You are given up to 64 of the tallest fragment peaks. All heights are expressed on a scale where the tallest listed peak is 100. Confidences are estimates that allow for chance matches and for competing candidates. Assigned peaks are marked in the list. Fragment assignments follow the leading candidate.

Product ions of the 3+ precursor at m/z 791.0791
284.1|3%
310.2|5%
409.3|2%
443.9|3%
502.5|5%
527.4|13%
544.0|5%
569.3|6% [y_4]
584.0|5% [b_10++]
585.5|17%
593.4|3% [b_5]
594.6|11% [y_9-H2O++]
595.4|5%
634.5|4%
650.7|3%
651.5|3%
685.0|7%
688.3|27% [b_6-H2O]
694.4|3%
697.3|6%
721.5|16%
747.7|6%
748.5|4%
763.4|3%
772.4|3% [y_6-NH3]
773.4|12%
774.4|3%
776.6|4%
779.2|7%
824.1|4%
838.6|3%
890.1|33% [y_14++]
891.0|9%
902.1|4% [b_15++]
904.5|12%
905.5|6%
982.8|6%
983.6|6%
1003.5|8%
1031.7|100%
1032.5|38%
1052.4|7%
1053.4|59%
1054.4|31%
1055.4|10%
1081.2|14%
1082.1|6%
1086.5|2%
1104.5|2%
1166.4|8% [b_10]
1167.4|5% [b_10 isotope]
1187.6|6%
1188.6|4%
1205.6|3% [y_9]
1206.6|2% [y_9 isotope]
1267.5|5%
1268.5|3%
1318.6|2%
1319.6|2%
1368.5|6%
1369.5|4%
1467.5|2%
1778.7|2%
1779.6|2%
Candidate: SVRHLIDNC(cam)AFRLYGHWVK (60%)
Neutral mass: 2370.215 Da

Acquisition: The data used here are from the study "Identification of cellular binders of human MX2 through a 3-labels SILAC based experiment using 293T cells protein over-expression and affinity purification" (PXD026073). Derived from Homo sapiens. Conditions of this sample: strain: 293T; material: cell lysate; extract: streptavidin affinity purification. Protease used: trypsin. Tandem mass spectra were obtained on LTQ Orbitrap Velos. MS2 resolution: low (0.5 m/z tolerance).